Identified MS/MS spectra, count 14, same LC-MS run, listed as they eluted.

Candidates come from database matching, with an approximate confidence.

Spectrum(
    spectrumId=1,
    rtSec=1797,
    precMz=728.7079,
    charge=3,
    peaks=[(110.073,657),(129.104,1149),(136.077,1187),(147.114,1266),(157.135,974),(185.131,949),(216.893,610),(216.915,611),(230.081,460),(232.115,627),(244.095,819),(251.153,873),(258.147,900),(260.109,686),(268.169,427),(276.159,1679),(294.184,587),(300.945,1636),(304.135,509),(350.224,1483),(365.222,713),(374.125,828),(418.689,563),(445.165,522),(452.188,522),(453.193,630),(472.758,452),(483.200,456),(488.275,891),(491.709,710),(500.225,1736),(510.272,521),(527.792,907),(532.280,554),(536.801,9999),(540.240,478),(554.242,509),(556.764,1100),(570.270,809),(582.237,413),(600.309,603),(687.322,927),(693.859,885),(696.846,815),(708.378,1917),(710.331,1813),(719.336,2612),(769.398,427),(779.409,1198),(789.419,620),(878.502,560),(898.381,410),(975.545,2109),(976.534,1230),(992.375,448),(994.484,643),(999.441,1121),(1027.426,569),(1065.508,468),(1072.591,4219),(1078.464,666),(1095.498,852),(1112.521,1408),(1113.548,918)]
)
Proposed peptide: NDNKQNNGNIPPVAPTPEHK
Confidence: fairly confident
Matched intensity: 50% | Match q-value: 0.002 | Protein match: Stress response regulator gls24 homolog (CKN69_00100, A0A7Z8G6Y4)
Assignments: 147.114 y(1), 510.272 y(4), 708.378 y(6), 779.409 y(7), 878.502 y(8), 975.545 y(9), 488.275 y(9)^2, 1072.591 y(10), 536.801 y(10)^2, 230.081 b(2), 999.441 b(9), 500.225 b(9)^2, 1112.521 b(10), 556.764 b(10)^2, 129.104 y(1)-H2O, 527.792 y(10)-H2O^2, 491.709 b(9)-NH3^2, 1095.498 b(10)-NH3, 268.169 int PVA, 294.184 int PPV, 365.222 int PPVA, 110.073 immonium H

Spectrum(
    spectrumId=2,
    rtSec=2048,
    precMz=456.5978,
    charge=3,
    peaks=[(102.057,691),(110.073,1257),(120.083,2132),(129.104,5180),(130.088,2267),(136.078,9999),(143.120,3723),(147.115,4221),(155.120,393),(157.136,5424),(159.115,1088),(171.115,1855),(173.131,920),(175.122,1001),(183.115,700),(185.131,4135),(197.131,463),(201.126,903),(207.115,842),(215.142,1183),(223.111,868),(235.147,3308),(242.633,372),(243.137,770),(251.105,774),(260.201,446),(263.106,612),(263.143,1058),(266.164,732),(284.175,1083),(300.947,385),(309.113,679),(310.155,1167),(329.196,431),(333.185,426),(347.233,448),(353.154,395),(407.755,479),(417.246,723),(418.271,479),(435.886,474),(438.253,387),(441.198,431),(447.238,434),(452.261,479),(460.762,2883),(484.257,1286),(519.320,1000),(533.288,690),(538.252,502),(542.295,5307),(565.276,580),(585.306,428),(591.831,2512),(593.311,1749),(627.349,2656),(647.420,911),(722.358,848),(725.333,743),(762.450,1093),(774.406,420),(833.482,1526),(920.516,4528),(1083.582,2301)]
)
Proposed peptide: IAVYSADKTASIK as its M+1 isotope
Confidence: confident
Matched intensity: 73% | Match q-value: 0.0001
Assignments: 147.115 y(1), 260.201 y(2), 347.233 y(3), 418.271 y(4), 519.320 y(5), 647.420 y(6), 762.450 y(7), 833.482 y(8), 417.246 y(8)^2, 920.516 y(9), 460.762 y(9)^2, 1083.582 y(10), 542.295 y(10)^2, 591.831 y(11)^2, 627.349 y(12)^2, 185.131 b(2), 129.104 y(1)-H2O, 130.088 y(1)-NH3, 201.126 y(4)-NH3^2, 533.288 y(10)-H2O^2, 157.136 a(2), 143.120 int AV-CO, 171.115 int AV, 223.111 int YS-CO, 235.147 int VY-CO, 251.105 int YS, 263.143 int VY, 136.078 immonium Y

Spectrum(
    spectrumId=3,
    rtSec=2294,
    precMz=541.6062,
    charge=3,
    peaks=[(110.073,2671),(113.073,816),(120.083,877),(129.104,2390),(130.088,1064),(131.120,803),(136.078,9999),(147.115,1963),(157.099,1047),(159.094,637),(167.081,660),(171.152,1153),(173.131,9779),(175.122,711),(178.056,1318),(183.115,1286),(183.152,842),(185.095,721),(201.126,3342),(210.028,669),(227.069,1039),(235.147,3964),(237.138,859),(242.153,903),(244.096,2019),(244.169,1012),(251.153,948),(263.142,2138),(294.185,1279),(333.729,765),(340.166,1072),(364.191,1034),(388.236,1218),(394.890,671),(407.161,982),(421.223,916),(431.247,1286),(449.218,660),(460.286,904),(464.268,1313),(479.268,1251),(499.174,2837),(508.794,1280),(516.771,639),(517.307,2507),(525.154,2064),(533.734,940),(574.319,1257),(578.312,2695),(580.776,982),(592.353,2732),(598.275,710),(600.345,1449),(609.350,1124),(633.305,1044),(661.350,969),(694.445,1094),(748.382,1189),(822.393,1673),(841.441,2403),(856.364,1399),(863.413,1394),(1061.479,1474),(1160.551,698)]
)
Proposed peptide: SLYVVGNEQSN(deam)HFK
Confidence: fairly confident
Matched intensity: 40% | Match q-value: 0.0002
Assignments: 147.115 y(1), 294.185 y(2), 431.247 y(3), 633.305 y(5), 1061.479 y(9), 1160.551 y(10), 580.776 y(10)^2, 201.126 b(2), 364.191 b(3), 129.104 y(1)-H2O, 130.088 y(1)-NH3, 183.115 b(2)-H2O, 173.131 a(2), 110.073 immonium H, 120.083 immonium F, 136.078 immonium Y

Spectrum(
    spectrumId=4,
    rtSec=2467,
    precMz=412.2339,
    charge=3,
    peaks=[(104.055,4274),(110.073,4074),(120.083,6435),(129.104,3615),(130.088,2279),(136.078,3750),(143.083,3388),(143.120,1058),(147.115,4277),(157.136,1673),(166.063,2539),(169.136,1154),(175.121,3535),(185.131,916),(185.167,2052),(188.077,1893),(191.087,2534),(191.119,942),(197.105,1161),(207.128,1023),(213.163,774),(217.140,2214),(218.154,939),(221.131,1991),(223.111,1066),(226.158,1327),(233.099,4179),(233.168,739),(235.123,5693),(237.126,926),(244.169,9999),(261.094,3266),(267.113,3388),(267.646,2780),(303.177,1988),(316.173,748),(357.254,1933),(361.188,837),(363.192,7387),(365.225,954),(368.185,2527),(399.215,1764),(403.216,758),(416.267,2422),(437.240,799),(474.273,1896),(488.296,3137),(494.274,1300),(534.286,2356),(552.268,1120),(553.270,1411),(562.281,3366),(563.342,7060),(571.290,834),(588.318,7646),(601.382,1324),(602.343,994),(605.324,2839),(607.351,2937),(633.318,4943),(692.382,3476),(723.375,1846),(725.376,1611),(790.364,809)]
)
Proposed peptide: GRAGGYAIMLPK as its M+1 isotope
Confidence: fairly confident
Matched intensity: 32% | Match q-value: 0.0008 | Protein match: ATP-dependent zinc metalloprotease FtsH (ftsH, A0A4R9CGJ7)
Assignments: 147.115 y(1), 244.169 y(2), 357.254 y(3), 488.296 y(4), 601.382 y(5), 399.215 b(5), 562.281 b(6), 633.318 b(7), 129.104 y(1)-H2O, 130.088 y(1)-NH3, 226.158 y(2)-H2O, 197.105 b(2)-NH3, 534.286 a(6), 605.324 a(7), 316.173 int AIM, 104.055 immonium M, 136.078 immonium Y

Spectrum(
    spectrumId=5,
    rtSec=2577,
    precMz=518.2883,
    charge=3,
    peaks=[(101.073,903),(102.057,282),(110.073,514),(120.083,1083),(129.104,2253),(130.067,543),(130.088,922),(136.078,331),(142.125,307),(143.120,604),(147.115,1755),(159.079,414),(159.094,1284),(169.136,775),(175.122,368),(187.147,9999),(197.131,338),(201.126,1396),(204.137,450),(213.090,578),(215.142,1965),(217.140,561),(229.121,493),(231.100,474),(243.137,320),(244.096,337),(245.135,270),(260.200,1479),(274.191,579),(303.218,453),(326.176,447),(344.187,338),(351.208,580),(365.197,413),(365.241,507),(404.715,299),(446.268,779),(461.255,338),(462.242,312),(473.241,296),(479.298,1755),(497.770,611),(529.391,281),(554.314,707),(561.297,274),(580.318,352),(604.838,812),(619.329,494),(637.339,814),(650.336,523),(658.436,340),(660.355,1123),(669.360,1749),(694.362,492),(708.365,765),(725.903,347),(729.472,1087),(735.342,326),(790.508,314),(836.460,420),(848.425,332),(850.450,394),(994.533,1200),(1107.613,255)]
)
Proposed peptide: TLETIGTKFDGEIK as its M+1 isotope
Confidence: confident
Matched intensity: 62% | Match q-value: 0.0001 | Protein match: S-adenosylmethionine:tRNA ribosyltransferase-isomerase (queA, A0AAW8RC43)
Assignments: 147.115 y(1), 260.200 y(2), 446.268 y(4), 561.297 y(5), 708.365 y(6), 836.460 y(7), 994.533 y(9), 497.770 y(9)^2, 1107.613 y(10), 554.314 y(10)^2, 604.838 y(11)^2, 669.360 y(12)^2, 725.903 y(13)^2, 215.142 b(2), 344.187 b(3), 129.104 y(1)-H2O, 130.088 y(1)-NH3, 660.355 y(12)-H2O^2, 197.131 b(2)-H2O, 326.176 b(3)-H2O, 694.362 b(13)-H2O^2, 187.147 a(2), 159.079 int GT, 213.090 int ET-H2O, 231.100 int ET, 243.137 int LE, 102.057 immonium E, 120.083 immonium F

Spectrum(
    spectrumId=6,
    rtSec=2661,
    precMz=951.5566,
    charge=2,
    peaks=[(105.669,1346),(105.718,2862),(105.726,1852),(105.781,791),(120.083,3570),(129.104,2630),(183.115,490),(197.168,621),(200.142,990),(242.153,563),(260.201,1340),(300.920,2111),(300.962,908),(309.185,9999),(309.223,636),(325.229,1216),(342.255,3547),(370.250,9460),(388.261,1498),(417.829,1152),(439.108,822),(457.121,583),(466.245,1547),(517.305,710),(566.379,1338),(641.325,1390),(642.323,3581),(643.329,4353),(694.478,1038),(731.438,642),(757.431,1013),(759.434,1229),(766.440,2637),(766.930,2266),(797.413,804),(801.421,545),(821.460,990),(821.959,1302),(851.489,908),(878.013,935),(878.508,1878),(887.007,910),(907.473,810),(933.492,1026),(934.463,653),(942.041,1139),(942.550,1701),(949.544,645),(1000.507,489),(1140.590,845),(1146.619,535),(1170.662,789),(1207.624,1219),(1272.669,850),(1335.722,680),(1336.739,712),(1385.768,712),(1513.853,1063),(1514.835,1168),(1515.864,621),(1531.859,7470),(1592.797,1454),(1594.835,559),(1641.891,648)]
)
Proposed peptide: KAGIPVKEEAFTLEQLK as its M+1 isotope
Confidence: confident
Matched intensity: 54% | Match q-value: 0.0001 | Protein match: D-alanine aminotransferase (dat, A0A7Z8CYZ4)
Assignments: 260.201 y(2), 388.261 y(3), 517.305 y(4), 731.438 y(6), 878.508 y(7), 949.544 y(8), 1207.624 y(10), 1335.722 y(11), 1531.859 y(13), 766.440 y(13)^2, 851.489 y(15)^2, 887.007 y(16)^2, 200.142 b(2), 370.250 b(4), 566.379 b(6), 694.478 b(7), 1170.662 b(11), 1513.853 b(14), 757.431 b(14)^2, 1641.891 b(15), 821.460 b(15)^2, 878.013 b(16)^2, 129.104 y(1)-H2O, 1514.835 y(13)-NH3, 183.115 b(2)-NH3, 342.255 a(4), 942.041 p-H2O^2, 942.550 p-NH3^2, 242.153 int AGI, 325.229 int PVK, 120.083 immonium F, 821.959 b(15)^2 isotope

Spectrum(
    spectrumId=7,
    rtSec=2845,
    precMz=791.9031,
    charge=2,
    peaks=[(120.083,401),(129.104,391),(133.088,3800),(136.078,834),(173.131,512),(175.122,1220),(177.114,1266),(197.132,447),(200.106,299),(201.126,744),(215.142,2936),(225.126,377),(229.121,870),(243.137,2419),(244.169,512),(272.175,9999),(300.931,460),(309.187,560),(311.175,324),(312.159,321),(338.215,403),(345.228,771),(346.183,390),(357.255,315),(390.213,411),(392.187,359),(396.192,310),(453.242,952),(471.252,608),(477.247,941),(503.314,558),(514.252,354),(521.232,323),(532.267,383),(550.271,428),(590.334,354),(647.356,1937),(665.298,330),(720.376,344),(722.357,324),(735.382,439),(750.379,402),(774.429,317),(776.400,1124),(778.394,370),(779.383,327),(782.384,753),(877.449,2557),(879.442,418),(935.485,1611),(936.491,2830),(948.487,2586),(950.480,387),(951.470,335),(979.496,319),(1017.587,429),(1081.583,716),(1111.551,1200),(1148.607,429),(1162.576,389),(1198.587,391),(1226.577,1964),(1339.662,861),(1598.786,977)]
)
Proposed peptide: EIIDYATEGLSSGAR as its M+1 isotope
Confidence: confident
Matched intensity: 39% | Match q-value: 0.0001 | Protein match: Peptidase S51 dipeptidase E (CKN69_06785, A0A5F0MFH6)
Assignments: 175.122 y(1), 390.213 y(4), 477.247 y(5), 590.334 y(6), 647.356 y(7), 776.400 y(8), 877.449 y(9), 948.487 y(10), 1111.551 y(11), 1226.577 y(12), 1339.662 y(13), 243.137 b(2), 471.252 b(4), 225.126 b(2)-H2O, 338.215 b(3)-H2O, 453.242 b(4)-H2O, 215.142 a(2), 392.187 int IDY, 136.078 immonium Y

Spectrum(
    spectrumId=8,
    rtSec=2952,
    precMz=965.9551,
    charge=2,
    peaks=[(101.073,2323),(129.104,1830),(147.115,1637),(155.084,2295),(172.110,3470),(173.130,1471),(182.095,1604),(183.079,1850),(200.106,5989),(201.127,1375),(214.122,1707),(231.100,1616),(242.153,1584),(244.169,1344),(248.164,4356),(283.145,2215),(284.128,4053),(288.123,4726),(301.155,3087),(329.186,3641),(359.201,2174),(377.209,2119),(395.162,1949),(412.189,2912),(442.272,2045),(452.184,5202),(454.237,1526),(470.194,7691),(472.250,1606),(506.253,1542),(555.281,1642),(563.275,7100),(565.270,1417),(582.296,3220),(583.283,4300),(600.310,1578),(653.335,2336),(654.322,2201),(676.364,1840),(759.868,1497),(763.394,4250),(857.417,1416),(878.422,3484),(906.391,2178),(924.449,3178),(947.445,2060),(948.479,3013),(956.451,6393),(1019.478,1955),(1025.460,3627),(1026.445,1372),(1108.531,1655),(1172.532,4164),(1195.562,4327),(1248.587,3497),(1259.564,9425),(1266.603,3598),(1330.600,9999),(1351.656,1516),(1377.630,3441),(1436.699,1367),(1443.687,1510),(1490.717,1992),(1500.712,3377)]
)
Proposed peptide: QATEGLASFM(ox)DSLGEETK as its M+1 isotope
Confidence: confident
Matched intensity: 74% | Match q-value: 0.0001
Assignments: 147.115 y(1), 248.164 y(2), 377.209 y(3), 506.253 y(4), 563.275 y(5), 676.364 y(6), 763.394 y(7), 878.422 y(8), 1025.460 y(9), 1172.532 y(10), 1259.564 y(11), 1330.600 y(12), 1443.687 y(13), 1500.712 y(14), 200.106 b(2), 301.155 b(3), 600.310 b(6), 129.104 y(1)-H2O, 359.201 y(3)-H2O, 1108.531 y(10)-CH4SO, 1195.562 y(11)-CH4SO, 1266.603 y(12)-CH4SO, 182.095 b(2)-H2O, 183.079 b(2)-NH3, 283.145 b(3)-H2O, 284.128 b(3)-NH3, 412.189 b(4)-H2O, 470.194 b(5)-NH3, 582.296 b(6)-H2O, 583.283 b(6)-NH3, 653.335 b(7)-H2O, 654.322 b(7)-NH3, 101.073 a(1), 172.110 a(2), 956.451 p-H2O^2, 173.130 int SL-CO, 201.127 int SL, 231.100 int TE, 242.153 int GLA, 288.123 int TEG, 329.186 int GLAS

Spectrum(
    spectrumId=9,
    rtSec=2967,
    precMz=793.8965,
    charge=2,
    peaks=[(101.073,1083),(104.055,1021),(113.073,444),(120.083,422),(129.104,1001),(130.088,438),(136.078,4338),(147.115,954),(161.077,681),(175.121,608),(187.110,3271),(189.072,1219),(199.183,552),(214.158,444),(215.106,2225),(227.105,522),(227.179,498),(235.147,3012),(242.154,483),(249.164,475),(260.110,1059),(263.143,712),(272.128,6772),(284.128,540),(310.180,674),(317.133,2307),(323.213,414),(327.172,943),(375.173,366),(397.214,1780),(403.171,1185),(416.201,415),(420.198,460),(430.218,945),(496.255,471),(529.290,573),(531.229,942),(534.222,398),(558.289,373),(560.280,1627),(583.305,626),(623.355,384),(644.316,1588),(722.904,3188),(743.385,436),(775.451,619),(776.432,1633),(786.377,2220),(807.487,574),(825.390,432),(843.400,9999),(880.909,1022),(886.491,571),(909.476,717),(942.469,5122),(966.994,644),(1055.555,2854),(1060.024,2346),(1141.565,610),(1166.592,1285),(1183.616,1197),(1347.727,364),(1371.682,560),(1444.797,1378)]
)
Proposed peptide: DVGMQLVGPEYSYK as its M+1 isotope
Confidence: confident
Matched intensity: 72% | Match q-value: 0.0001
Assignments: 147.115 y(1), 310.180 y(2), 397.214 y(3), 560.280 y(4), 786.377 y(6), 843.400 y(7), 942.469 y(8), 1055.555 y(9), 1183.616 y(10), 1371.682 y(12), 215.106 b(2), 272.128 b(3), 403.171 b(4), 531.229 b(5), 644.316 b(6), 743.385 b(7), 129.104 y(1)-H2O, 130.088 y(1)-NH3, 825.390 y(7)-H2O, 1166.592 y(10)-NH3, 583.305 y(10)-H2O^2, 187.110 a(2), 375.173 a(4), 161.077 int GM-CO, 189.072 int GM, 214.158 int QL-CO, 227.105 int PE, 242.154 int QL, 260.110 int MQ, 284.128 int GPE, 317.133 int GMQ, 416.201 int VGMQ, 430.218 int GMQL, 101.073 immonium Q, 104.055 immonium M, 136.078 immonium Y

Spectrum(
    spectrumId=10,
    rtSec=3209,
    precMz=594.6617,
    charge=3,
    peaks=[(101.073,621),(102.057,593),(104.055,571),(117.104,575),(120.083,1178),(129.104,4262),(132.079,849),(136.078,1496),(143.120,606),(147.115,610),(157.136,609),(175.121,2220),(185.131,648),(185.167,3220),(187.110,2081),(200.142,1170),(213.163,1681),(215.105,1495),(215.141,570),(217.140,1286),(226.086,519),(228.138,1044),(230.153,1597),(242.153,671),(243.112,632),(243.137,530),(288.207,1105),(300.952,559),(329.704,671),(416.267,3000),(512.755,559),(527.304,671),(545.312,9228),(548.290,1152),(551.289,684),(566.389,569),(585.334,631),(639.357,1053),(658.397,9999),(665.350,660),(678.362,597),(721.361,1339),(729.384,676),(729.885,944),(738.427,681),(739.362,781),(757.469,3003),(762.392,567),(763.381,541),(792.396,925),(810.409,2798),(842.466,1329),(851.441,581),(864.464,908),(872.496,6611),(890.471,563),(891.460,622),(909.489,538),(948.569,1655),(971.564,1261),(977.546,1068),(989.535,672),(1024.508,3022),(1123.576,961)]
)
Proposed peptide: TKTGYSTAVDVLEQLR as its M+1 isotope
Confidence: confident
Matched intensity: 66% | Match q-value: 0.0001
Assignments: 175.121 y(1), 288.207 y(2), 416.267 y(3), 545.312 y(4), 658.397 y(5), 329.704 y(5)^2, 757.469 y(6), 872.496 y(7), 971.564 y(8), 230.153 b(2), 551.289 b(5), 810.409 b(8), 1024.508 b(10), 512.755 b(10)^2, 1123.576 b(11), 527.304 y(4)-H2O, 721.361 b(7)-H2O, 792.396 b(8)-H2O, 185.167 int VL-CO, 187.110 int VD-CO, 213.163 int VL, 215.105 int VD, 215.141 int LE-CO, 242.153 int QL, 243.137 int LE, 101.073 immonium Q, 102.057 immonium E, 136.078 immonium Y

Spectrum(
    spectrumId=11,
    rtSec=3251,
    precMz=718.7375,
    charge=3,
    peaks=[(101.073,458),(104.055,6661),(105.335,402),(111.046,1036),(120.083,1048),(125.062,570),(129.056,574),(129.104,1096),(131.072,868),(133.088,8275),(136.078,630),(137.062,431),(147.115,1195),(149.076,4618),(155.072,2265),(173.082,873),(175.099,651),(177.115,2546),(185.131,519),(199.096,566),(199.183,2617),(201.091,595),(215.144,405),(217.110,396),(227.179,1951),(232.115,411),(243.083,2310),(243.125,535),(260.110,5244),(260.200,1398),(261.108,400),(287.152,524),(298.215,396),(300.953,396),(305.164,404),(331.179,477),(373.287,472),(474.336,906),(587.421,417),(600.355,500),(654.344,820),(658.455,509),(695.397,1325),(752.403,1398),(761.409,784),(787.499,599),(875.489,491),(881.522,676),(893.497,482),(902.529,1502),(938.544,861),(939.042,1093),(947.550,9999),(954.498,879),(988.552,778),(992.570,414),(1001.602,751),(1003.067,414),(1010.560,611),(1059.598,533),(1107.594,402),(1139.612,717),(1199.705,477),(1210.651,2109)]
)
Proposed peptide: MQPVRVNEPTVDEAITILK as its M+1 isotope
Confidence: confident
Matched intensity: 54% | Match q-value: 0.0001
Assignments: 147.115 y(1), 260.200 y(2), 373.287 y(3), 474.336 y(4), 587.421 y(5), 658.455 y(6), 787.499 y(7), 902.529 y(8), 1001.602 y(9), 1199.705 y(11), 600.355 y(11)^2, 947.550 y(17)^2, 260.110 b(2), 954.498 b(8), 129.104 y(1)-H2O, 938.544 y(17)-H2O^2, 939.042 y(17)-NH3^2, 1003.067 y(18)-NH3^2, 243.083 b(2)-NH3, 232.115 a(2), 185.131 int AI, 199.183 int IL-CO, 201.091 int EA, 215.144 int IT, 227.179 int IL, 695.397 int PVRVNE, 101.073 immonium Q, 104.055 immonium M

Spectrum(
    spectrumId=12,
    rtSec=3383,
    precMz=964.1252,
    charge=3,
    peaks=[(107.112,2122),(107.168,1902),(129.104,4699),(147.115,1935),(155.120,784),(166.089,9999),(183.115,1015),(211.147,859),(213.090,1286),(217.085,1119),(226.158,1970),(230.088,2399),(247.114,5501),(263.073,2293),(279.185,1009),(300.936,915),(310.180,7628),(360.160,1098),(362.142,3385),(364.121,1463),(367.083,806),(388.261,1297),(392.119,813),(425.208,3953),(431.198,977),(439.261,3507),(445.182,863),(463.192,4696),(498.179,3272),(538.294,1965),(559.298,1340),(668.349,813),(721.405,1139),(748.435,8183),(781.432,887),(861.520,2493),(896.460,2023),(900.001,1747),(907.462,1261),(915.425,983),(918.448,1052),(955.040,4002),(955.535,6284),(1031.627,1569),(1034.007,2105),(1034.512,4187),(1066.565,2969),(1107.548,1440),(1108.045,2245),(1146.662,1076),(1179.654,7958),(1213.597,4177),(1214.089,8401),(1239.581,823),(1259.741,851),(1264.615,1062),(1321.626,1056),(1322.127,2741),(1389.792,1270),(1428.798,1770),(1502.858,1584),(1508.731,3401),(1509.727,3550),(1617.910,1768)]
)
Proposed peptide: VM(ox)DTPDFPDAFKPTASNMGEAFDQLK as its M+2 isotope
Confidence: fairly confident
Matched intensity: 37% | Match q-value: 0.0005
Assignments: 147.115 y(1), 388.261 y(3), 721.405 y(6), 907.462 y(8), 1239.581 y(11), 1508.731 y(14), 1034.007 y(19)^2, 1107.548 y(20)^2, 1213.597 y(22)^2, 1321.626 y(24)^2, 247.114 b(2), 362.142 b(3), 463.192 b(4), 129.104 y(1)-H2O, 183.115 b(2)-CH4SO, 445.182 b(4)-H2O, 1034.512 y(19)^2 isotope, 1108.045 y(20)^2 isotope, 1214.089 y(22)^2 isotope, 1322.127 y(24)^2 isotope, 1509.727 y(14) isotope

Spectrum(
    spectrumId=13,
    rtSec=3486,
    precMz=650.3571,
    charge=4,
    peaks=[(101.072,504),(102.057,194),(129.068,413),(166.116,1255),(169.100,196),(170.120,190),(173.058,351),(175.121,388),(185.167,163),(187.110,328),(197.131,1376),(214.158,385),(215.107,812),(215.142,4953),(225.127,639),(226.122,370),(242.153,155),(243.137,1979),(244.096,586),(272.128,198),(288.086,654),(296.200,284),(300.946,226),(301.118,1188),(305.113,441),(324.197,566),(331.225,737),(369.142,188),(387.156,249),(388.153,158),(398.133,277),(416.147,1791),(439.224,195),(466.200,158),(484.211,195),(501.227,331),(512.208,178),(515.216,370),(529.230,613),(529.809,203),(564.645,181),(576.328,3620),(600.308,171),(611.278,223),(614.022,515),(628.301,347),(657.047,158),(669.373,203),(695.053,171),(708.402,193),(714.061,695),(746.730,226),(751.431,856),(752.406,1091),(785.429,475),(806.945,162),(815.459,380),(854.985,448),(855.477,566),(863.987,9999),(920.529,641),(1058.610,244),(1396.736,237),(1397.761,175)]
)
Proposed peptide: EIVDGDQIPQSLKDAVISIEDRR as its M+2 isotope
Confidence: confident
Matched intensity: 84% | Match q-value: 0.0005 | Protein match: Peptidoglycan glycosyltransferase (CKN69_10375, A0A7Z8CZ41)
Assignments: 175.121 y(1), 331.225 y(2), 166.116 y(2)^2, 1058.610 y(9), 529.809 y(9)^2, 751.431 y(13)^2, 815.459 y(14)^2, 863.987 y(15)^2, 576.328 y(15)^3, 920.529 y(16)^2, 614.022 y(16)^3, 695.053 y(18)^3, 714.061 y(19)^3, 752.406 y(20)^3, 785.429 y(21)^3, 243.137 b(2), 806.945 y(14)-NH3^2, 854.985 y(15)-H2O^2, 855.477 y(15)-NH3^2, 225.127 b(2)-H2O, 324.197 b(3)-H2O, 439.224 b(4)-H2O, 611.278 b(6)-H2O, 102.057 a(1), 215.142 a(2), 173.058 int DG, 187.110 int VD-CO, 214.158 int QI-CO, 215.107 int VD, 226.122 int PQ, 242.153 int QI, 244.096 int DQ, 272.128 int VDG, 288.086 int DGD, 301.118 int GDQ, 387.156 int VDGD, 416.147 int DGDQ, 101.072 immonium Q

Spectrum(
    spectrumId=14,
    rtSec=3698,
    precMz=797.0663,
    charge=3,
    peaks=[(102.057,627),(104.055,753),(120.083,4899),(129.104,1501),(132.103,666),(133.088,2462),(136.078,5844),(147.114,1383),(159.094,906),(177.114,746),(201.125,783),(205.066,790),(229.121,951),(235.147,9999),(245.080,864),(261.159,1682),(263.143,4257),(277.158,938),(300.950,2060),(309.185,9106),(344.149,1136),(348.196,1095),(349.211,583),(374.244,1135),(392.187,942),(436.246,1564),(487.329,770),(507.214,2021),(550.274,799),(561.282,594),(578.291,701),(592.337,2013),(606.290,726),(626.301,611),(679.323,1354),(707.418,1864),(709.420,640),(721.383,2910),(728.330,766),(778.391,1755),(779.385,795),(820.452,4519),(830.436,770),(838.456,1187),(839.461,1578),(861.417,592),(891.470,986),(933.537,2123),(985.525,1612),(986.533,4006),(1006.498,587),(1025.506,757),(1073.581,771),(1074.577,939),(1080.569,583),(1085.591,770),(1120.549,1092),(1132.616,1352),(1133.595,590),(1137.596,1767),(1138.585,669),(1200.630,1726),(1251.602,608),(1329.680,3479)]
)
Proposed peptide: GHNLQEVLDNMGM(ox)IVEGVSTTK as its M+1 isotope
Confidence: confident
Matched intensity: 26% | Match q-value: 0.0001 | Protein match: Glycerol-3-phosphate dehydrogenase [NAD(P)+] (gpsA, A0AAW8RBW7)
Assignments: 147.114 y(1), 349.211 y(3), 436.246 y(4), 592.337 y(6), 721.383 y(7), 820.452 y(8), 933.537 y(9), 1080.569 y(10), 1137.596 y(11), 550.274 b(5), 679.323 b(6), 778.391 b(7), 891.470 b(8), 1006.498 b(9), 1120.549 b(10), 1251.602 b(11), 626.301 b(11)^2, 728.330 b(13)^2, 129.104 y(1)-H2O, 102.057 immonium E, 104.055 immonium M

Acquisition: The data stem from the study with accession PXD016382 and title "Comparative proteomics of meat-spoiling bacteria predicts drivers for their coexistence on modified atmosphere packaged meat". Conditions of this sample: material: bacterial cells; medium: meat simulation medium; time: exponential growth phase. Protease: trypsin. Precursors were fragmented using HCD; instrument: Q Exactive HF-X.